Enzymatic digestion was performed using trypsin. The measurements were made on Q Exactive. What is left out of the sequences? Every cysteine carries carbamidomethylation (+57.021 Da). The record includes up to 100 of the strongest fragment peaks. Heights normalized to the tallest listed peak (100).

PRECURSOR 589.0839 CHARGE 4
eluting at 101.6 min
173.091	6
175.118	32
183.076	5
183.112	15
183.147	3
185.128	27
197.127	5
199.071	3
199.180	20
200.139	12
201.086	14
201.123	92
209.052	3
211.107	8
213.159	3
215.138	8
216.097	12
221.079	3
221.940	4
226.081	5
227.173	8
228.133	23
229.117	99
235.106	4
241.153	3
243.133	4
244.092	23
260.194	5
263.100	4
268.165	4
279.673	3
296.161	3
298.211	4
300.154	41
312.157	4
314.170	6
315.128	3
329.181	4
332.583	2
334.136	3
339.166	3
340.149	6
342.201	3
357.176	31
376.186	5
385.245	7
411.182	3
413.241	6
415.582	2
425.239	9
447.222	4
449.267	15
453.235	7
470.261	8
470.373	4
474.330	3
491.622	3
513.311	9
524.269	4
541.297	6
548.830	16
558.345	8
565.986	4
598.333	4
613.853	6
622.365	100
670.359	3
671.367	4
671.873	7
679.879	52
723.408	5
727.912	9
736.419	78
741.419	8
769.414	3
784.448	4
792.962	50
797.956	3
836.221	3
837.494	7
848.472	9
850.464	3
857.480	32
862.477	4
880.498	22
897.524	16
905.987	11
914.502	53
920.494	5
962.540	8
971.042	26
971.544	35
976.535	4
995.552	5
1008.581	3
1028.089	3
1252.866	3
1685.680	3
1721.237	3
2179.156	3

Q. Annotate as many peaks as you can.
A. y1 at 175.12, y4 at 558.35, y4++ at 279.67, y7 at 897.52, y7++ at 449.27, y8++ at 513.31, y9++ at 548.83, y10++ at 622.37, y11++ at 679.88, y12++ at 736.42, y13++ at 792.96, y14++ at 857.48, y15++ at 914.50, y16++ at 971.04, b2 at 229.12, b3 at 300.15, b4 at 413.24, y5-NH3 at 670.36, y7-NH3 at 880.50, y8-NH3 at 1008.58, y10-NH3++ at 613.85, y11-NH3++ at 671.37, y12-NH3++ at 727.91, y13-NH3++ at 784.45, y14-H2O++ at 848.47, y15-NH3++ at 905.99, y16-NH3++ at 962.54, b2-H2O at 211.11, a2 at 201.12, a4 at 385.25, int EA-CO at 173.09, int EA-H2O at 183.08, int AI at 185.13, int IL-CO at 199.18, int AK at 200.14, int EA at 201.09, int EI-CO at 215.14, int NE-CO at 216.10, int NE-H2O at 226.08, int IL at 227.17, int LN at 228.13, int DF-CO at 235.11, int EI at 243.13, int NE at 244.09, int DF at 263.10, int EAI-H2O at 296.16, int AIL at 298.21, int EAI at 314.17, int DFA at 334.14, int LNE-H2O at 339.17, int ILD at 342.20, int LNE at 357.18, int LDF at 376.19, int LDFA at 447.22, int ILNE at 470.26, int PLELNR at 723.41, y11-NH3++ iso1 at 671.87, y16++ iso1 at 971.54

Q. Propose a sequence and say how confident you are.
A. VEAILNEILDFAKPLELNRR (prob. 99%)

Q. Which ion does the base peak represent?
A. m/z 622.365 = y10++; the last 10 residues (FAKPLELNRR), charge 2+.

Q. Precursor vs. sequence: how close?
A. That is an error of -4.3 ppm, since the calculated m/z is 589.0864.

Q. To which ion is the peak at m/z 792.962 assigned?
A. The peak at m/z 792.962 is assigned to y13++, which represents the last 13 residues (ILDFAKPLELNRR), charge 2+.